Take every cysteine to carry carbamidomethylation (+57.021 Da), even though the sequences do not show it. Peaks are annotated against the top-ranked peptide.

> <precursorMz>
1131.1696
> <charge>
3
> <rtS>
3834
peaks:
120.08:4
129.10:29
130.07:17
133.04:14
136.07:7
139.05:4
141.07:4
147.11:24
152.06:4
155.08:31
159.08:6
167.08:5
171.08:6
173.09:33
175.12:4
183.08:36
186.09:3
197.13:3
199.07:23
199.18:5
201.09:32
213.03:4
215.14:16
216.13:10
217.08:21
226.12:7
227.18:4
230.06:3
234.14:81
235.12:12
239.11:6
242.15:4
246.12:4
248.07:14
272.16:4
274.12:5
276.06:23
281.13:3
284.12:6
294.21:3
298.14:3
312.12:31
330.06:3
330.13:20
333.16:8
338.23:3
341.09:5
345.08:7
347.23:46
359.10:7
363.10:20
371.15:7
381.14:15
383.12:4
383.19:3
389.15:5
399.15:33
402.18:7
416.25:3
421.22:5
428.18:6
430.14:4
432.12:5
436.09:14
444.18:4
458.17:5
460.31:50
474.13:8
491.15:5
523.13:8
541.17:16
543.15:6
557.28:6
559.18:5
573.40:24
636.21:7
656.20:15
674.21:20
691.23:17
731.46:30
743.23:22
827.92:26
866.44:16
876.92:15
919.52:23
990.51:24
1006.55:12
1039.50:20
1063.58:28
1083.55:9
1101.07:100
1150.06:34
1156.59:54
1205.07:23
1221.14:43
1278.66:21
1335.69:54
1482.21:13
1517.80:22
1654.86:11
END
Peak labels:
- y23-H3PO4++, 1101.07
- y2+, 234.14
- y15+, 1335.69
- y4+, 460.31
- y3+, 347.23
- b2-H2O+, 183.08
- y23++, 1150.06
- b4-H2O+, 399.15
- a2+, 173.09
- b2+, 201.09
- b3-H2O+, 312.12
- y7+, 731.46
- y1-H2O+, 129.10
- y11+, 1063.58
- y18-H3PO4++, 827.92
- y1+, 147.11
- y5+, 573.40
- y9+, 919.52
- internal ES-H2O, 199.07
- internal CD, 276.06
- y24-H2O++, 1205.07
- y17-H3PO4+, 1517.80
- y14+, 1278.66
- internal ES, 217.08
- internal SCD, 363.10
- b3+, 330.13
- b6-H2O+, 674.21
- y21-NH3++, 1039.50
- internal LT, 215.14
- y18++, 876.92
- internal SC, 248.07
- imm(C(cam)), 133.04
- internal CDC, 436.09
- y10+, 1006.55
- y18-H3PO4+, 1654.86
- y2-H2O+, 216.13
- internal SCDC, 523.13
- internal QGF, 333.16
- internal SCD-H2O, 345.08
- internal CLQ, 402.18
- internal TH, 239.11
- b5-H2O+, 559.18
- internal DCL, 389.15
- internal LL-CO, 199.18
- internal CL, 274.12
- internal LL, 227.18
- internal CL-CO, 246.12
- imm(F), 120.08
- internal GTL, 272.16
- internal LQ, 242.15
- internal LT-H2O, 197.13
- internal SC-H2O, 230.06
- internal QG, 186.09
Rank 1: EAESCDCLQGFQLTHS(+79.97)LGGGTGSGMGTLLISK (confidence 65%); alternatively EAESCDCLQGFQLTHS(+79.97)LGGGTGSGMGTLLLSK (confidence 35%)
These differ only by I and L, which have the same mass.
Measured neutral mass: 3390.487 Da

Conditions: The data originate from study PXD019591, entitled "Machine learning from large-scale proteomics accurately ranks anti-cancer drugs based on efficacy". The biological material was derived from Homo sapiens. The sample: material: cancer cell line. Cleavage enzyme: trypsin. The data come from Q Exactive Plus.